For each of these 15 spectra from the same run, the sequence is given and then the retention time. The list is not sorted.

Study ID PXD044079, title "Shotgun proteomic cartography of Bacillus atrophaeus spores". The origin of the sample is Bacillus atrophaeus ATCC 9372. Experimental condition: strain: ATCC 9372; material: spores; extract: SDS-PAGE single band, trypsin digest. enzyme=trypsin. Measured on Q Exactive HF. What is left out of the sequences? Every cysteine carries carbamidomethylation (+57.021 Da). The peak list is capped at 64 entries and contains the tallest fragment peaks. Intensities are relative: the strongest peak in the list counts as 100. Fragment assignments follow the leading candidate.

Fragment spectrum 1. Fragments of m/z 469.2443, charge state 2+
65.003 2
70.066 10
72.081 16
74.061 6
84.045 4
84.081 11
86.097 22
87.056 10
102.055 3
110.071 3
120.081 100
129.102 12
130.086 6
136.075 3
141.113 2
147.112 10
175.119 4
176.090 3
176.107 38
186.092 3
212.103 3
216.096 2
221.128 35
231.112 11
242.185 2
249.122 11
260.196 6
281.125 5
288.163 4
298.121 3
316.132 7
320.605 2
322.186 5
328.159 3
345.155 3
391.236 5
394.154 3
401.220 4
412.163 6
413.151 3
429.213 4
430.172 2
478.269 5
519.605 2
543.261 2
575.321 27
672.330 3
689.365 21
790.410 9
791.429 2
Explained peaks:
* 147.112 = y1
* 260.196 = y2
* 391.236 = y3
* 478.269 = y4
* 575.321 = y5
* 288.163 = y5²⁺
* 689.365 = y6
* 790.410 = y7
* 249.122 = b2
* 129.102 = y1-H2O
* 130.086 = y1-NH3
* 242.185 = y2-H2O
* 672.330 = y6-NH3
* 231.112 = b2-H2O
* 345.155 = b3-H2O
* 221.128 = a2
* 212.103 = internal NP
* 216.096 = internal TN
* 298.121 = internal PSM-H2O
* 316.132 = internal PSM
* 429.213 = internal PSML
* 430.172 = internal NPSM
* 70.066 = immonium P
* 74.061 = immonium T
* 84.081 = immonium K-NH3
* 86.097 = immonium L/I
* 87.056 = immonium N
* 120.081 = immonium F
Putative peptide: FTNPSMLK
Reliability: secure
Alternative assignments: none in contention
Recorded at 53.7 min

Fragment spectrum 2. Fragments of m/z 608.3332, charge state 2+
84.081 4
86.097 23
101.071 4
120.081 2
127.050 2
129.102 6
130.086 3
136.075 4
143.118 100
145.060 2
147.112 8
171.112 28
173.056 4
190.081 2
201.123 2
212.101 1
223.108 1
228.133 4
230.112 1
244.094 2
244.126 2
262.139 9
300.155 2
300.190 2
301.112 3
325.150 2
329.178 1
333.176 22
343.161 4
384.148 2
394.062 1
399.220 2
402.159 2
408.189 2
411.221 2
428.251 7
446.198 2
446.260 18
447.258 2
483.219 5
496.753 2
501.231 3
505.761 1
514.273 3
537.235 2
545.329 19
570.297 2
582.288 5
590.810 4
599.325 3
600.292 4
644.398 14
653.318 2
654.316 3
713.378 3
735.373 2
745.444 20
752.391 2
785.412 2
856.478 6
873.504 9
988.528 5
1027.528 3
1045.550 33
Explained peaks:
* 147.112 = y1
* 262.139 = y2
* 333.176 = y3
* 446.260 = y4
* 545.329 = y5
* 644.398 = y6
* 745.444 = y7
* 873.504 = y8
* 988.528 = y9
* 1045.550 = y10
* 171.112 = b2
* 228.133 = b3
* 343.161 = b4
* 129.102 = y1-H2O
* 130.086 = y1-NH3
* 244.126 = y2-H2O
* 428.251 = y4-H2O
* 856.478 = y8-NH3
* 514.273 = y10-H2O²⁺
* 325.150 = b4-H2O
* 653.318 = b7-H2O
* 752.391 = b8-H2O
* 143.118 = a2
* 599.325 = p-H2O²⁺
* 145.060 = internal GD-CO
* 173.056 = internal GD
* 201.123 = internal TV
* 212.101 = internal QT-H2O
* 230.112 = internal QT
* 244.094 = internal DQ
* 300.155 = internal IAD
* 300.190 = internal TVV
* 301.112 = internal GDQ
* 399.220 = internal VIAD
* 402.159 = internal GDQT
* 84.081 = immonium K-NH3
* 86.097 = immonium L/I
* 101.071 = immonium Q
Putative peptide: GIGDQTVVIADK
Reliability: secure
Alternative assignments: none in contention
Recorded at 64.2 min

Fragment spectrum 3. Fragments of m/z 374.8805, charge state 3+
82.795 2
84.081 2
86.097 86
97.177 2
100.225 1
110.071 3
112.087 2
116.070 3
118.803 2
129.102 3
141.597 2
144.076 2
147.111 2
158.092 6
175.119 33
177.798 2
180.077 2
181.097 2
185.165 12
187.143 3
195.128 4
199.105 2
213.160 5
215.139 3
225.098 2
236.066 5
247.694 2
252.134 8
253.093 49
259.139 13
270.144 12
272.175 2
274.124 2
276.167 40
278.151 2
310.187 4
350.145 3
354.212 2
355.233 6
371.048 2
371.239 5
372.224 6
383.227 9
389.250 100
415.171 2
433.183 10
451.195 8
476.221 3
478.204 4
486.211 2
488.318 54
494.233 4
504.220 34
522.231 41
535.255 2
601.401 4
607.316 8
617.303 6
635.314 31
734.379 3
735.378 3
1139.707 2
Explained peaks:
* 175.119 = y1
* 276.167 = y2
* 389.250 = y3
* 195.128 = y3²⁺
* 488.318 = y4
* 601.401 = y5
* 253.093 = b2
* 350.145 = b3
* 451.195 = b4
* 522.231 = b5
* 635.314 = b6
* 734.379 = b7
* 158.092 = y1-NH3
* 259.139 = y2-NH3
* 371.239 = y3-H2O
* 372.224 = y3-NH3
* 433.183 = b4-H2O
* 504.220 = b5-H2O
* 617.303 = b6-H2O
* 225.098 = a2
* 494.233 = a5
* 607.316 = a6
* 185.165 = internal LV-CO
* 187.143 = internal LT-CO
* 213.160 = internal LV
* 215.139 = internal LT
* 252.134 = internal PTA-H2O
* 270.144 = internal PTA
* 383.227 = internal PTAL
* 86.097 = immonium L/I
* 110.071 = immonium H
* 112.087 = immonium R-NH3
Putative peptide: DHPTALVLTR
Reliability: secure
Alternative assignments: none in contention
Recorded at 52.2 min

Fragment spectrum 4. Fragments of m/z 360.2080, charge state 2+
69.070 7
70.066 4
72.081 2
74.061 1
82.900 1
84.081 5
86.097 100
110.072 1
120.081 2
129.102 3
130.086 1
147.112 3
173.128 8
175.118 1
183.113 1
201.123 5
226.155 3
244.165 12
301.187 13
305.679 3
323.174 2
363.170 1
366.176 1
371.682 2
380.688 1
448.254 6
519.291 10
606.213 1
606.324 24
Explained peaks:
* 147.112 = y1
* 244.165 = y2
* 301.187 = y3
* 448.254 = y4
* 519.291 = y5
* 606.324 = y6
* 201.123 = b2
* 129.102 = y1-H2O
* 130.086 = y1-NH3
* 226.155 = y2-H2O
* 183.113 = b2-H2O
* 173.128 = a2
* 70.066 = immonium P
* 84.081 = immonium K-NH3
* 86.097 = immonium L/I
* 120.081 = immonium F
Putative peptide: ISAFGPK
Reliability: secure
Alternative assignments: none in contention
Recorded at 39.8 min

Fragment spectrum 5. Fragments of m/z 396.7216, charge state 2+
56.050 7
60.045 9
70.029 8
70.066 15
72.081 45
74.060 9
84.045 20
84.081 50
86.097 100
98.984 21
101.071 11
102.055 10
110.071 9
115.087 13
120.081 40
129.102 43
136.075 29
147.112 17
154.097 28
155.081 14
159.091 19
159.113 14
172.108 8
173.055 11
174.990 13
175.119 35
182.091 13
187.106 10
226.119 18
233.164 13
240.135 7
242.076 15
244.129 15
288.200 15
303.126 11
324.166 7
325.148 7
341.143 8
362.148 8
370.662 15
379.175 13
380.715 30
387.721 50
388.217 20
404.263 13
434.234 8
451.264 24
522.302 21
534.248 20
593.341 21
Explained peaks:
* 175.119 = y1
* 288.200 = y2
* 451.264 = y3
* 522.302 = y4
* 593.341 = y5
* 434.234 = y3-NH3
* 182.091 = b2-H2O
* 324.166 = b4-H2O
* 325.148 = b4-NH3
* 101.071 = a1
* 172.108 = a2
* 387.721 = p-H2O²⁺
* 84.045 = immonium Q-NH3
* 86.097 = immonium L/I
* 136.075 = immonium Y
Putative peptide: QAAAYIR
Reliability: secure
Alternative assignments: none in contention
Recorded at 27.6 min

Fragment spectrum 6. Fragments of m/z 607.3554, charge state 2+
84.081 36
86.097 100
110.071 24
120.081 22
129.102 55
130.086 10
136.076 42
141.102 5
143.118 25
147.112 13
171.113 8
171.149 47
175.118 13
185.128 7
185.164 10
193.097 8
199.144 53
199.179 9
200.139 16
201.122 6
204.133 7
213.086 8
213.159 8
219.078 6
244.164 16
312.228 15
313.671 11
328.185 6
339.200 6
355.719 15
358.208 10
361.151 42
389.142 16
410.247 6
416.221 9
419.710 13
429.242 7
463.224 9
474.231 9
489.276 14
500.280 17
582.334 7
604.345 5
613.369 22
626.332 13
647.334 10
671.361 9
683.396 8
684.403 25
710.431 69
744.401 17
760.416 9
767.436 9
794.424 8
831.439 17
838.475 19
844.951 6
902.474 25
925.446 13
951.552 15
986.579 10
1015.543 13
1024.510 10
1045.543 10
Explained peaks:
* 147.112 = y1
* 244.164 = y2
* 358.208 = y3
* 429.242 = y4
* 500.280 = y5
* 613.369 = y6
* 684.403 = y7
* 831.439 = y8
* 416.221 = y8²⁺
* 902.474 = y9
* 1015.543 = y10
* 199.144 = b2
* 312.228 = b3
* 129.102 = y1-H2O
* 130.086 = y1-NH3
* 767.436 = b8-H2O
* 838.475 = b9-H2O
* 171.149 = a2
* 84.081 = immonium K-NH3
* 86.097 = immonium L/I
Putative peptide: VVIAM[Oxidation]ALAANPK
Reliability: secure
Alternative assignments: none in contention
Apparently also in the isolation window: NLKDIVIVSPDHGGVTR/3 at m/z 607.34, with y1 175.118, y5 489.276, y6 626.332, y9 925.446, y10 1024.510
Recorded at 64.8 min

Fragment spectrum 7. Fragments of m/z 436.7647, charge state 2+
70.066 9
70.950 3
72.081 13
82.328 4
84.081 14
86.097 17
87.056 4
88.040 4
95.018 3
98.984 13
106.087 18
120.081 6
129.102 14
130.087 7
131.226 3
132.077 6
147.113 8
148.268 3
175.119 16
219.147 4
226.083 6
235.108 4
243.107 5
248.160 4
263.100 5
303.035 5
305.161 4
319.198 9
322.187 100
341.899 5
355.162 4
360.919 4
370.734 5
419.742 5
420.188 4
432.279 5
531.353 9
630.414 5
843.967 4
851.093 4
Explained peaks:
* 147.113 = y1
* 248.160 = y2
* 319.198 = y3
* 432.279 = y4
* 531.353 = y5
* 630.414 = y6
* 243.107 = b2
* 129.102 = y1-H2O
* 130.087 = y1-NH3
* 370.734 = y7-H2O²⁺
* 226.083 = b2-NH3
* 87.056 = a1
* 72.081 = immonium V
* 84.081 = immonium K-NH3
* 86.097 = immonium L/I
Putative peptide: NQVVLATK
Reliability: secure
Alternative assignments: none in contention
Recorded at 31.3 min

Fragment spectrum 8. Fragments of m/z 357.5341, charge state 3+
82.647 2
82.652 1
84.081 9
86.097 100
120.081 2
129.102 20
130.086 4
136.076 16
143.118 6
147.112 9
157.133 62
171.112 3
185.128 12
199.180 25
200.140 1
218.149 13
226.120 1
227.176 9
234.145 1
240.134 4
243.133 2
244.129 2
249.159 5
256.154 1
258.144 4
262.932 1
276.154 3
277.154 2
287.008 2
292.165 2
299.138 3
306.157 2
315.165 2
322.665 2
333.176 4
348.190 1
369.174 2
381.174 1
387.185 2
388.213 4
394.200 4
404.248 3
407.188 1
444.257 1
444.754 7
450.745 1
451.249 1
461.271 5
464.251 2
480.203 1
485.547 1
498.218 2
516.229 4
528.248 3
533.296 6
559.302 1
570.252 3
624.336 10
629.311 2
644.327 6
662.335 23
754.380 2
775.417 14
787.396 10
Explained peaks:
* 147.112 = y1
* 218.149 = y2
* 333.176 = y3
* 461.271 = y4
* 624.336 = y5
* 787.396 = y6
* 394.200 = y6²⁺
* 450.745 = y7²⁺
* 171.112 = b2
* 129.102 = y1-H2O
* 130.086 = y1-NH3
* 200.140 = y2-H2O
* 315.165 = y3-H2O
* 143.118 = a2
* 244.129 = internal KD
* 249.159 = internal LY-CO
* 277.154 = internal LY
* 292.165 = internal YK
* 348.190 = internal ALY
* 407.188 = internal YKD
* 570.252 = internal YYKD
* 84.081 = immonium K-NH3
* 86.097 = immonium L/I
* 136.076 = immonium Y
* 451.249 = y7²⁺ isotope
Putative peptide: VALYYKDAK
Reliability: secure
Alternative assignments: none in contention
Apparently also in the isolation window: AILLEEKEK/3 at m/z 358.21, with b2 185.128, y2 276.154, y3 404.248, y4 533.296, y5 662.335, y6 775.417
Recorded at 35.9 min

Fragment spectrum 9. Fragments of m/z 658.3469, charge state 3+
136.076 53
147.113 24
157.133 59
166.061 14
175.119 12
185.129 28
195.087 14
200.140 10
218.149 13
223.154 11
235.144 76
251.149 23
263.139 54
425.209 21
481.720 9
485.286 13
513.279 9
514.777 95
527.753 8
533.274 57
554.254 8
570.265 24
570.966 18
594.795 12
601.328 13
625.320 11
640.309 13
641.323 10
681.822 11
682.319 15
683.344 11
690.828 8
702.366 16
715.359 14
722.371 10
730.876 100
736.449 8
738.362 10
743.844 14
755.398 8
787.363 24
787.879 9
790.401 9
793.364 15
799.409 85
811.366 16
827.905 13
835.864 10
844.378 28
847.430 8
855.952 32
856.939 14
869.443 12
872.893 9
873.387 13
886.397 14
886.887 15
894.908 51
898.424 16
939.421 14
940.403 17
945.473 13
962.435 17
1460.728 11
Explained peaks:
* 147.113 = y1
* 218.149 = y2
* 601.328 = y6
* 514.777 = y10²⁺
* 702.366 = y13²⁺
* 1460.728 = y14
* 730.876 = y14²⁺
* 799.409 = y15²⁺
* 533.274 = y15³⁺
* 855.952 = y16²⁺
* 570.966 = y16³⁺
* 625.320 = y17³⁺
* 263.139 = b2
* 513.279 = b4
* 945.473 = b8
* 715.359 = b13²⁺
* 827.905 = b15²⁺
* 200.140 = y2-H2O
* 722.371 = y14-NH3²⁺
* 790.401 = y15-H2O²⁺
* 847.430 = y16-NH3²⁺
* 869.443 = b16-H2O²⁺
* 235.144 = a2
* 485.286 = a4
* 195.087 = internal HG
* 223.154 = internal IH-CO
* 251.149 = internal IH
* 136.076 = immonium Y
Putative peptide: VYIHGFLDGRDVGPQTAK
Reliability: secure
Alternative assignments: none in contention
Recorded at 68.8 min

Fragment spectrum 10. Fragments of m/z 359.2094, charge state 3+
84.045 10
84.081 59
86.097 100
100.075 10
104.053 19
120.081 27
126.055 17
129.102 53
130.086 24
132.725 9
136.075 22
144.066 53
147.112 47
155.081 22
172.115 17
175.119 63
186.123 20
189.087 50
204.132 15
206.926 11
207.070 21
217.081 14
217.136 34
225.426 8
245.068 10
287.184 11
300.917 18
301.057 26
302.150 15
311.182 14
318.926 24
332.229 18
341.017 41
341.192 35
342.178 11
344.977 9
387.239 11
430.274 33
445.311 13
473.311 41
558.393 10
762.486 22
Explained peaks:
* 147.112 = y1
* 332.229 = y3
* 445.311 = y4
* 558.393 = y5
* 762.486 = y7
* 430.274 = y8²⁺
* 287.184 = y8³⁺
* 217.081 = b2
* 129.102 = y1-H2O
* 130.086 = y1-NH3
* 189.087 = a2
* 302.150 = internal PGF
* 84.081 = immonium K-NH3
* 86.097 = immonium L/I
* 120.081 = immonium F
Putative peptide: DTPGFIIGKK
Reliability: secure
Alternative assignments: none in contention
Recorded at 57.1 min

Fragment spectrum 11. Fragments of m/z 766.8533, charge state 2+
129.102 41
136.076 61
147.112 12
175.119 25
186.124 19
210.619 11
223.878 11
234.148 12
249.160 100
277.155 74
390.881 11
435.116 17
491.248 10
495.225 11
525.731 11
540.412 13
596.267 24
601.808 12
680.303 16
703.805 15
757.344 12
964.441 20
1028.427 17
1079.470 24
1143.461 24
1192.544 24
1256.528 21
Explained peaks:
* 147.112 = y1
* 234.148 = y2
* 495.225 = y4
* 596.267 = y5
* 1028.427 = y9
* 1143.461 = y10
* 1256.528 = y11
* 277.155 = b2
* 129.102 = y1-H2O
* 964.441 = y9-CH4SO
* 1079.470 = y10-CH4SO
* 1192.544 = y11-CH4SO
* 249.160 = a2
* 435.116 = internal DGDM[Oxidation]
* 136.076 = immonium Y
Putative peptide: IYIDGDM[Oxidation]ITNM[Oxidation]SK
Reliability: secure
Alternative assignments: none in contention
Recorded at 67.7 min

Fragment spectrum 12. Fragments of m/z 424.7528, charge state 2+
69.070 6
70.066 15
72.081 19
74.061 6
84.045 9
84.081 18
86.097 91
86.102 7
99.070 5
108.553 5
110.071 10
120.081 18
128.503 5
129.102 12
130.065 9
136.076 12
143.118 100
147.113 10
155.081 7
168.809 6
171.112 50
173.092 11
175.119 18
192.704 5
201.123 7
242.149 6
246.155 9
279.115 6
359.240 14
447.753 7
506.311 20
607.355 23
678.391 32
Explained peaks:
* 175.119 = y1
* 246.155 = y2
* 359.240 = y3
* 506.311 = y4
* 607.355 = y5
* 678.391 = y6
* 171.112 = b2
* 242.149 = b3
* 143.118 = a2
* 155.081 = internal AT-H2O
* 173.092 = internal AT
* 74.061 = immonium T
* 86.097 = immonium L/I
* 120.081 = immonium F
Putative peptide: GLATFLAR
Reliability: secure
Alternative assignments: none in contention
Recorded at 79.7 min

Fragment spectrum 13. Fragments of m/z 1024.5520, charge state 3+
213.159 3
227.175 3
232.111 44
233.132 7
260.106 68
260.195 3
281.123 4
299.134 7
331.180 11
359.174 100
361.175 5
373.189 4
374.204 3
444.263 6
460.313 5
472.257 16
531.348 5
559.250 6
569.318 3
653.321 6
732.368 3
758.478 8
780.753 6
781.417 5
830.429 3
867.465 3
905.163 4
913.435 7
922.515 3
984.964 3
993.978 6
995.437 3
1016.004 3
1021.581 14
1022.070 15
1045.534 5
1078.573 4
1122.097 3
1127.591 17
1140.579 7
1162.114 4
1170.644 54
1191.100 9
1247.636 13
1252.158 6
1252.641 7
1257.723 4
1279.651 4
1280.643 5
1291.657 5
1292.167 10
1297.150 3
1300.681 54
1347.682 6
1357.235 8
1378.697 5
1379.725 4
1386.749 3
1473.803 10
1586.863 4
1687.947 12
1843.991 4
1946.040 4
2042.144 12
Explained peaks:
* 260.195 = y2
* 460.313 = y4
* 531.348 = y5
* 758.478 = y7
* 1257.723 = y11
* 1473.803 = y13
* 1687.947 = y15
* 922.515 = y17²⁺
* 2042.144 = y19
* 1021.581 = y19²⁺
* 1078.573 = y20²⁺
* 1122.097 = y21²⁺
* 1170.644 = y22²⁺
* 1252.158 = y23²⁺
* 1300.681 = y24²⁺
* 1357.235 = y25²⁺
* 905.163 = y25³⁺
* 260.106 = b2
* 359.174 = b3
* 472.257 = b4
* 569.318 = b5
* 732.368 = b6
* 1162.114 = y22-NH3²⁺
* 1292.167 = y24-NH3²⁺
* 232.111 = a2
* 331.180 = a3
* 444.263 = a4
* 213.159 = internal VL
* 227.175 = internal LL
* 281.123 = internal PSN-H2O
* 299.134 = internal PSN
* 374.204 = internal LPY
* 559.250 = internal PYPSN
Putative peptide: CVVLPYPSNPTGVTLSEEELKNIASLLK
Reliability: secure
Alternative assignments: none in contention
Recorded at 118.4 min

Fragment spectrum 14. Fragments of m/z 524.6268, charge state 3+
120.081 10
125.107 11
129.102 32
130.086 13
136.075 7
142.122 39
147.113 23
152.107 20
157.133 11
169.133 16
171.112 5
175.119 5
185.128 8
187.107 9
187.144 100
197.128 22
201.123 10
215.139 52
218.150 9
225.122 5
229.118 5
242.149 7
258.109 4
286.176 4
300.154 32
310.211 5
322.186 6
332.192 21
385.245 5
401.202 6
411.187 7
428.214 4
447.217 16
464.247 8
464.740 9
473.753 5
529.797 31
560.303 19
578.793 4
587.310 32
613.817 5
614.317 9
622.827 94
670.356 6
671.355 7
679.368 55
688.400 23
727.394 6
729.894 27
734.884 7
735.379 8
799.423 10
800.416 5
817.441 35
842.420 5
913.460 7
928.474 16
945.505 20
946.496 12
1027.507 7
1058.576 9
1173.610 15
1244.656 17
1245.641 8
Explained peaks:
* 147.113 = y1
* 218.150 = y2
* 332.192 = y3
* 447.217 = y4
* 560.303 = y5
* 688.400 = y6
* 817.441 = y7
* 945.505 = y8
* 1058.576 = y9
* 529.797 = y9²⁺
* 1173.610 = y10
* 587.310 = y10²⁺
* 1244.656 = y11
* 622.827 = y11²⁺
* 679.368 = y12²⁺
* 729.894 = y13²⁺
* 215.139 = b2
* 129.102 = y1-H2O
* 130.086 = y1-NH3
* 201.123 = y2-NH3
* 799.423 = y7-H2O
* 800.416 = y7-NH3
* 928.474 = y8-NH3
* 464.247 = y8-H2O²⁺
* 464.740 = y8-NH3²⁺
* 578.793 = y10-NH3²⁺
* 613.817 = y11-H2O²⁺
* 614.317 = y11-NH3²⁺
* 197.128 = b2-H2O
* 310.211 = b3-H2O
* 187.144 = a2
* 157.133 = internal IA-CO
* 185.128 = internal IA
* 229.118 = internal DL
* 242.149 = internal LQ
* 258.109 = internal QE
* 286.176 = internal TIA
* 300.154 = internal IAD
* 401.202 = internal TIAD
* 428.214 = internal ADLQ
Putative peptide: LTIADLQEKIDNAK
Reliability: secure
Alternative assignments: none in contention
Recorded at 91.1 min

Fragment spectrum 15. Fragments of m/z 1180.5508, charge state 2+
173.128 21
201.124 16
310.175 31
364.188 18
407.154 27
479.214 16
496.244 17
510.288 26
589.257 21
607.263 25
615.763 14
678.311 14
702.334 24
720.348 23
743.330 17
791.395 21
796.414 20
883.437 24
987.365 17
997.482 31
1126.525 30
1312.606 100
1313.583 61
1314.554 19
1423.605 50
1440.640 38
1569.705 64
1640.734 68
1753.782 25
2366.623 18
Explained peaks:
* 310.175 = y2
* 510.288 = y4
* 796.414 = y7
* 883.437 = y8
* 997.482 = y9
* 1126.525 = y10
* 1312.606 = y12
* 1440.640 = y13
* 1569.705 = y14
* 1640.734 = y15
* 1753.782 = y16
* 201.124 = b2
* 364.188 = b3
* 479.214 = b4
* 607.263 = b5
* 720.348 = b6
* 791.395 = b7
* 1423.605 = y13-NH3
* 589.257 = b5-H2O
* 702.334 = b6-H2O
* 173.128 = a2
* 407.154 = internal YDQ
Putative peptide: SLYDQLAEQGEENSGTQSLYK
Reliability: secure
Alternative assignments: none in contention
Recorded at 97.9 min